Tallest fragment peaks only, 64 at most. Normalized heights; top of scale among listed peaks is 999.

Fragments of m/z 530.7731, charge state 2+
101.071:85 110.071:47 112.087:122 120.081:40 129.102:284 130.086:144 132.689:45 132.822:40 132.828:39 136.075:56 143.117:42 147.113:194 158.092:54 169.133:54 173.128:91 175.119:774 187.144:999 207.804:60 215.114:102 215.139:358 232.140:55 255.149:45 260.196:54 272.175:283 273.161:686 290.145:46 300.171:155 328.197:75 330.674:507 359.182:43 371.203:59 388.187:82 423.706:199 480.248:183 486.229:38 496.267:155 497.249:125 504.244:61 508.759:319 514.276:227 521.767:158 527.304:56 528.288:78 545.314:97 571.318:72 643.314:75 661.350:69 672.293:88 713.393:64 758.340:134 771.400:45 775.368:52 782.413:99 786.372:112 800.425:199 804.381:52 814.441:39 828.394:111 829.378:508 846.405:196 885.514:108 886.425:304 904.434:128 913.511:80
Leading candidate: TLADDVRDR
Reliability: 0.99
Other possibilities: n/a
PTMs: none; Chemical formula: C42H73N15O17; Calculated monoisotopic mass: 1059.5309 Da; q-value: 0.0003; From protein: Protein diaphanous homolog 2 (DIAPH2, O60879); Species: Homo sapiens; Neutral mass: 1059.532 Da
Annotation:
187.14: a2
175.12: y1
273.16: y4^2
829.38: y7-NH3
330.67: y5^2
215.14: b2
886.43: b8
423.71: y7^2
846.41: y7
480.25: y8^2
521.77: prec-H2O^2
758.34: y6-NH3
112.09: imm(R-NH3)
828.39: y7-H2O
545.31: y4
388.19: y6^2
528.29: y4-NH3
643.31: y5-NH3
371.20: internal DVR
527.30: y4-H2O
158.09: y1-NH3
775.37: y6
290.15: y2
771.40: b7
486.23: internal DDVR

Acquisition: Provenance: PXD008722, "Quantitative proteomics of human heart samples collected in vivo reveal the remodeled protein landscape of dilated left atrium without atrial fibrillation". Biological source: Homo sapiens. Sample details: material: right atrium biopsy; clinical group: mitral valve regurgitation; fraction: 7. The sample was digested using trypsin. Precursors were fragmented using HCD; instrument: Q Exactive.